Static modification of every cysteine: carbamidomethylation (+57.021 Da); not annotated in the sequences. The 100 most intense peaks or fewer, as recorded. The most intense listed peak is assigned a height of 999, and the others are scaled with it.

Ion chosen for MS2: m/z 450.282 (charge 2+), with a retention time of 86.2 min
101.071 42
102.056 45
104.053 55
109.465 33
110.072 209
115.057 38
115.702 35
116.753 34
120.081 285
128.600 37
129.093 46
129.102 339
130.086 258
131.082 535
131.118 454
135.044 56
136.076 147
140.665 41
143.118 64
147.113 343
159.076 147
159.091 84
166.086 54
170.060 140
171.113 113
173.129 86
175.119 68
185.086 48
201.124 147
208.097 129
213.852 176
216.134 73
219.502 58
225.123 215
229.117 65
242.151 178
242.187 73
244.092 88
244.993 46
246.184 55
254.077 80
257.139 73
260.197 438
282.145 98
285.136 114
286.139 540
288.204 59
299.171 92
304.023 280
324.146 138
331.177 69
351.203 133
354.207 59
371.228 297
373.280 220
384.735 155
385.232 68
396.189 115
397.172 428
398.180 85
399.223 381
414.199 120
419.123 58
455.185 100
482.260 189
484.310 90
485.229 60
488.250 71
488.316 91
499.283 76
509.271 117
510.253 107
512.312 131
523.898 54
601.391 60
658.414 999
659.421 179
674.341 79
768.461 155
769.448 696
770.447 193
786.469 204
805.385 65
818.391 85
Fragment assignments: Q immonium at 101.071, y1-H2O at 129.102, y1-NH3 at 130.086, y1 at 147.113, b2-NH3 at 225.123, b2 at 242.151, y2-H2O at 242.187, y2 at 260.197, b3-NH3 at 282.145, internal GLD at 286.139, b3 at 299.171, y3 at 373.280, y7-H2O^2 at 384.735, internal GLDI at 399.223, internal QGLD at 414.199, b5-H2O at 509.271, b5-NH3 at 510.253, y5 at 601.391, y6 at 658.414, y6 M+1 at 659.421, y7-H2O at 768.461, y7-NH3 at 769.448, y7-NH3 M+1 at 770.447, y7 at 786.469
What it could be:
  IQGLDILK, probability 0.99
Modifications: none
Intensity explained: 48%
Bonds covered: 6 of 7
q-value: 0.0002
Taxon: Helicobacter cinaedi
Measured neutral mass: 898.549 Da

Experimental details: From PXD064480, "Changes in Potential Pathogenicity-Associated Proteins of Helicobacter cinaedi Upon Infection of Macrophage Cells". Source organism: Helicobacter cinaedi CCUG 18818 = ATCC BAA-847. Sample details: strain: ATCC BAA-847. Proteolysis: trypsin. The instrument used was Q Exactive HF.